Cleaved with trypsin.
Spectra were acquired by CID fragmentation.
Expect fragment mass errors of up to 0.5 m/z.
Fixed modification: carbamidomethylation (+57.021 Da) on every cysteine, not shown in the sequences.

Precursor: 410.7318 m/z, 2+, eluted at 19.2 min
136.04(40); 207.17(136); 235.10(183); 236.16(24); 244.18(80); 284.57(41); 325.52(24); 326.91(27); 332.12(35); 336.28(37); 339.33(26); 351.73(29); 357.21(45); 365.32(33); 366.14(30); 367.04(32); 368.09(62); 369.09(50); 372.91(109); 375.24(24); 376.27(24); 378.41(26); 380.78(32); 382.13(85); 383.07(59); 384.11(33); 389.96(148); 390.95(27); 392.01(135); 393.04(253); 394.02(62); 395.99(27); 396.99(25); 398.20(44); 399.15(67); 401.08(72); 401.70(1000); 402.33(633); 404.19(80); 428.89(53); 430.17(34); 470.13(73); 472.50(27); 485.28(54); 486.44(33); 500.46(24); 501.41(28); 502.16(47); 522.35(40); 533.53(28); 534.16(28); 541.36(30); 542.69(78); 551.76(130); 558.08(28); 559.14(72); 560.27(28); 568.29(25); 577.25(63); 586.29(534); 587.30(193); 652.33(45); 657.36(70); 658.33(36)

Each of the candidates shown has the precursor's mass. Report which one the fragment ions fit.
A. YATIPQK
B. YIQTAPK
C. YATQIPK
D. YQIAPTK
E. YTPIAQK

The peptide is YATQIPK (C).

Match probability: 98%
Assignments: 207.17: a(2), 235.10: b(2), 244.18: y(2), 357.21: y(3), 401.70: prec-18^2, 485.28: y(4), 568.29: y(5)-18, 577.25: b(5), 586.29: y(5), 587.30: y(5)+i